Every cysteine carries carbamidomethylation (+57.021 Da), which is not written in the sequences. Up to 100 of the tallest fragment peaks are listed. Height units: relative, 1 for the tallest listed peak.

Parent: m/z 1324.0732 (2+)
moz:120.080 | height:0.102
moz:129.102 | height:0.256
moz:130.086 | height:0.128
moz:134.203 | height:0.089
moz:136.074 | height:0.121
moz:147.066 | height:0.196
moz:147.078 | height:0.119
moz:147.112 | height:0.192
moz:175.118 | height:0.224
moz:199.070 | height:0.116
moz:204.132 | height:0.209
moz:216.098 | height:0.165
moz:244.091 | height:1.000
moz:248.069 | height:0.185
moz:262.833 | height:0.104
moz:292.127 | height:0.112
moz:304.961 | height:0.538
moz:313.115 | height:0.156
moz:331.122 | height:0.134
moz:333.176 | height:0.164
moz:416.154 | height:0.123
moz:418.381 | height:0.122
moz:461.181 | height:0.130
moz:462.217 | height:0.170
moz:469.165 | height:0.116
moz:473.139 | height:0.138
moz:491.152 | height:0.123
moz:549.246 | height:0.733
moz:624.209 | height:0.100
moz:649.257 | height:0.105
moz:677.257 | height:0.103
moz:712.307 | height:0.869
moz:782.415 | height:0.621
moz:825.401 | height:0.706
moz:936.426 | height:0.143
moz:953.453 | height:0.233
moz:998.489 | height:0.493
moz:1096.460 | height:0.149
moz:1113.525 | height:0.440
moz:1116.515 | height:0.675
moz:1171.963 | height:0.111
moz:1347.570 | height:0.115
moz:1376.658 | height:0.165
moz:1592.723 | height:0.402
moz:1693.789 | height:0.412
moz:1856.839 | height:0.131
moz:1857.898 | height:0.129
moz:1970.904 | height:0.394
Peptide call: NESCSVNYTTDFIYQLYSEEGK 0.99
PTMs: only the fixed ones | Molecular formula: C115H167N27O43S | Theoretical neutral mass: 2646.1432 Da | Error: -4.3 ppm | Bonds covered: 17 of 21 | From protein: ATP-dependent 6-phosphofructokinase, platelet type (Pfkp, Q9WUA3) | Protein positions: 637-658 | Stretches of unproven order: N1-E2, S5-V6, T10-D11, F12-I13
Explained peaks: 120.080 (imm F), 129.102 (y1-H2O), 130.086 (y1-NH3), 136.074 (imm Y), 147.112 (y1), 204.132 (y2), 216.098 (a2), 244.091 (b2), 248.069 (int SC), 292.127 (int YQ), 313.115 (b3-H2O), 331.122 (b3), 333.176 (y3), 461.181 (int CSVN), 462.217 (y4), 473.139 (b4-H2O), 491.152 (b4), 549.246 (y5), 649.257 (a6), 677.257 (b6), 712.307 (y6), 825.401 (y7), 936.426 (y8-NH3), 953.453 (y8), 1116.515 (y9), 1376.658 (y11), 1592.723 (y13), 1693.789 (y14), 1856.839 (y15), 1970.904 (y16)

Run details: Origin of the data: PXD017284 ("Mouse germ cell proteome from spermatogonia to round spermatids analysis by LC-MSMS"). The sample analysed here came from Mus musculus. Sample details: material: male germ cells; fraction: fraction 1. Enzyme used for proteolysis: trypsin. Recorded with HCD fragmentation (instrument: Q Exactive HF).